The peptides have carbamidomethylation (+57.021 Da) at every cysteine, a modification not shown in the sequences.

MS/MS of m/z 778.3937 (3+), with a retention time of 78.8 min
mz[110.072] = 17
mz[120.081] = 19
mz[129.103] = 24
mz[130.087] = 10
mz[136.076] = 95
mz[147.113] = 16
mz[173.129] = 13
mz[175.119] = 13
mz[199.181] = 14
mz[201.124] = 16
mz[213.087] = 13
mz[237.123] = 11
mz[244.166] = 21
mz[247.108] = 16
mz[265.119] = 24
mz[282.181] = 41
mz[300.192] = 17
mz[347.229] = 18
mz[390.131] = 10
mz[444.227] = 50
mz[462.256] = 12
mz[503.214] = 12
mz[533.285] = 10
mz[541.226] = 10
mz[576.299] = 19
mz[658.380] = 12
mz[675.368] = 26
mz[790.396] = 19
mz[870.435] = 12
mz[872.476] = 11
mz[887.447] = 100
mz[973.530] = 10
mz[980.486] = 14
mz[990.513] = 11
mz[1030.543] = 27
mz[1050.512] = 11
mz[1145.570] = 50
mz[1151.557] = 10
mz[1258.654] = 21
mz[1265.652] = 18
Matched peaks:
immonium H	110.072
y1-H2O	129.103
y1-NH3	130.087
immonium Y	136.076
y1	147.113
int(SI-CO)	173.129
int(SI)	201.124
int(PD)	213.087
a2	265.119
y3	347.229
b3-H2O	390.131
y8^2	444.227
y4	462.256
b4-H2O	503.214
int(PDVNN[Deamidated])	541.226
y5	576.299
y6	675.368
y7	790.396
b7	870.435
y8	887.447
b8-H2O	980.486
y9	1050.512
y10	1151.557
b11-H2O	1265.652
Match: EYDLIVHQLATYPDVNN[Deamidated]SIK (confidence 95%)
Modifications: deamidation on N17 | Theoretical neutral mass: 2332.1587 Da | Mass error: +0.2 ppm | Share of listed intensity explained: 65% | Backbone bonds with an ion: 10 of 19 | Protein: Vacuolar protein sorting-associated protein 26A (VPS26A, O75436) | Organism: Homo sapiens | Neutral mass: 2332.159 Da

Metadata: Derived from Homo sapiens. For digestion, trypsin was used. The experiment used HCD for fragmentation.